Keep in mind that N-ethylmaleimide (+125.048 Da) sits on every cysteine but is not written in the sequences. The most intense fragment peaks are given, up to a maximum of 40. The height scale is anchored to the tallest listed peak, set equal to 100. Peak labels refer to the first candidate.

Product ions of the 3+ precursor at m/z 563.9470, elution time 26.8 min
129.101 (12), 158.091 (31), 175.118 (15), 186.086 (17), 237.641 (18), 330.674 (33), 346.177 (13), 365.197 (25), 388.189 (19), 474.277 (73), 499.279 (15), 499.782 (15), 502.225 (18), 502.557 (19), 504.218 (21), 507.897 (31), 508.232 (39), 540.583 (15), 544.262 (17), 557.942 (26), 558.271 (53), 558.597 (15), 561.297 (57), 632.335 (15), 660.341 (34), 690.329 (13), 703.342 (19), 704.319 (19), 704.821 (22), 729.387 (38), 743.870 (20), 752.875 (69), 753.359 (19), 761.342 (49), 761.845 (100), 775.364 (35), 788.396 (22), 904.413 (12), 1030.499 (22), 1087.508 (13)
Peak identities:
  474.277 y5
  237.641 y5++
  660.341 y7
  330.674 y7++
  775.364 y8
  388.189 y8++
  904.413 y9
  703.342 y13++
  752.875 y14++
  788.396 y15++
  186.086 b2
  1030.499 b9
  1087.508 b10
  544.262 b10++
  129.101 y1-H2O
  743.870 y14-H2O++
  158.091 a2
  557.942 p-H2O+++
  558.271 p-NH3+++
  346.177 FPT internal
Shortlist:
#1 NAVRFPTEDGEGGGRK (confidence 99%)
Monoisotopic mass: 1688.8230 Da | Precursor mass error: -2.3 ppm | Matched intensity: 50% | Bonds covered: 8 of 15 | Order not shown by the fragments: R4-T7, G12-K16

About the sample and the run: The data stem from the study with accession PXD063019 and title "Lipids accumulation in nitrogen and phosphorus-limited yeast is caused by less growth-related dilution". The study's record names Yarrowia lipolytica and Rhodotorula toruloides. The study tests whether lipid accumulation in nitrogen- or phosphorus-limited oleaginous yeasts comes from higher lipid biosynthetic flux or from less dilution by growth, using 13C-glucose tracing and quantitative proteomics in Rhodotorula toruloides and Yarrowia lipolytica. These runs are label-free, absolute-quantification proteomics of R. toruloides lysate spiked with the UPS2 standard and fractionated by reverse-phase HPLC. Conditions of this sample: strain: IFO0880; material: cells; method: label-free data-dependent acquisition, Orbitrap Fusion Lumos. The enzyme used for digestion was trypsin. Frag. method: HCD.